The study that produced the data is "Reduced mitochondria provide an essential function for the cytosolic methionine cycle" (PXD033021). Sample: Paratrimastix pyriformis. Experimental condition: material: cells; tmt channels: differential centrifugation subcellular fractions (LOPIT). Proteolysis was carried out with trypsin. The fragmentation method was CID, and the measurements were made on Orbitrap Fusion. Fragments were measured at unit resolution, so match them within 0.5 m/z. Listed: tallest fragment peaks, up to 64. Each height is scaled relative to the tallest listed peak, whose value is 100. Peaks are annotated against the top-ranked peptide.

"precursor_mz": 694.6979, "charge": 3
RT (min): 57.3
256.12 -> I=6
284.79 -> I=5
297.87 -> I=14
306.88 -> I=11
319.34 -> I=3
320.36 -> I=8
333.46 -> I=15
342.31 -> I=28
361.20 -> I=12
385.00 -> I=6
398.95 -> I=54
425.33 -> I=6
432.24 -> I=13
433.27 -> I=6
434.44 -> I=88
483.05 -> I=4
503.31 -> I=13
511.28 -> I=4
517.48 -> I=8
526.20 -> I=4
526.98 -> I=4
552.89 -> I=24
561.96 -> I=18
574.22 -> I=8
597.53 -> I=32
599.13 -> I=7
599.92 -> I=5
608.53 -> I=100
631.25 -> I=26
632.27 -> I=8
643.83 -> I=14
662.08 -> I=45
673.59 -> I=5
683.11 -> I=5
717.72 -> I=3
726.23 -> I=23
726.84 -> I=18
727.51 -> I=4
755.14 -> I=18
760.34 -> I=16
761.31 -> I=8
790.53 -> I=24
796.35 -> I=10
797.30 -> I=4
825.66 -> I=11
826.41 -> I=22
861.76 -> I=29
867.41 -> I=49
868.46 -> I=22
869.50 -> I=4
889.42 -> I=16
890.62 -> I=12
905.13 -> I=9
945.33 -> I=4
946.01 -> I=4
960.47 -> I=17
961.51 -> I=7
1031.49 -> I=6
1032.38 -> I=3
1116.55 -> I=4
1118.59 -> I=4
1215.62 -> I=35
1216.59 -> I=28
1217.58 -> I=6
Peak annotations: 306.88 is b4²⁺, 342.31 is b5²⁺, 361.20 is y3, 398.95 is b6²⁺, 432.24 is y4, 434.44 is b7²⁺, 503.31 is y5, 511.28 is b3, 526.20 is b9²⁺, 552.89 is b10-H2O²⁺, 561.96 is b10²⁺, 574.22 is y6, 597.53 is b11²⁺, 608.53 is y13²⁺, 631.25 is y7, 632.27 is y7 13C, 643.83 is y14²⁺, 662.08 is b12²⁺, 726.23 is b13²⁺, 755.14 is b14²⁺, 760.34 is y8, 761.31 is y8 13C, 790.53 is b15²⁺, 796.35 is b6, 797.30 is b6 13C, 826.41 is b16²⁺, 861.76 is b17²⁺, 867.41 is b7, 868.46 is b7 13C, 889.42 is y9, 905.13 is b18²⁺, 960.47 is y10, 961.51 is y10 13C, 1031.49 is y11, 1032.38 is y11 13C, 1118.59 is y12, 1215.62 is y13, 1216.59 is y13 13C
Matches:
1. [+229.1629]-SGHTALAPSAAEEGAAASVR | 0.99
Modifications: a TMT 6/10/11-plex tag on the N-terminus
Precursor mass error: +0.7 ppm
Matched intensity: 83%
Bond coverage: 16 of 19
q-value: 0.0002
Source protein: Leucine rich repeat domain protein (PAPYR_1055, A0ABQ8V017)
Protein's organism: Paratrimastix pyriformis
Residues whose order the peaks leave open: S1-H3, V19-R20